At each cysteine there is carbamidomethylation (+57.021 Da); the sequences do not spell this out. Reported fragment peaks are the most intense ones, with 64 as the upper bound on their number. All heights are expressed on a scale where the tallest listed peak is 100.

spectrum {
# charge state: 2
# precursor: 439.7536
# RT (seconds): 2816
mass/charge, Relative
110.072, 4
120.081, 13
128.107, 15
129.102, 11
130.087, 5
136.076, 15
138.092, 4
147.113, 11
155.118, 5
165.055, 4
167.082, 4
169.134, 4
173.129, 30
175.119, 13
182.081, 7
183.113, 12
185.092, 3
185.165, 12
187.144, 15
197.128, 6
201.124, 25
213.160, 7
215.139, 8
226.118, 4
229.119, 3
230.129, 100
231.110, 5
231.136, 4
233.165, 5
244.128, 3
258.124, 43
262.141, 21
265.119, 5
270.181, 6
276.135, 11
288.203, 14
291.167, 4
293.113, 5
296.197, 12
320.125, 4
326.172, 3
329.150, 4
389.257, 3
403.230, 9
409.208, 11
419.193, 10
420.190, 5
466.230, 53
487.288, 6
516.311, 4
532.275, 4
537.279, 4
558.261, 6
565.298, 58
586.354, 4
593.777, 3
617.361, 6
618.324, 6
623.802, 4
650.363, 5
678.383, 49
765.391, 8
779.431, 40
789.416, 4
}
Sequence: VTIVGFDK [99%]
Modifications: none
Error: +2.0 ppm
Matched intensity: 54%
Marked peaks:
  120.081 immonium F
  129.102 y1-18
  130.087 y1-17
  147.113 y1
  173.129 a2
  183.113 b2-18
  185.165 int IV-28
  187.144 int TI-28
  197.128 int TI-18
  201.124 b2
  213.160 int IV
  215.139 int TI
  244.128 y2-18
  262.141 y2
  270.181 int IVG
  296.197 b3-18
  320.125 int GFD
  409.208 y3
  419.193 int VGFD
  466.230 y4
  565.298 y5
  617.361 b6
  678.383 y6
  779.431 y7

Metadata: Organism(s): Moorella thermoacetica ATCC 39073. Experimental condition: strain: ATCC 39073. The protease here was trypsin. Spectra were recorded on Orbitrap Fusion Lumos using HCD fragmentation.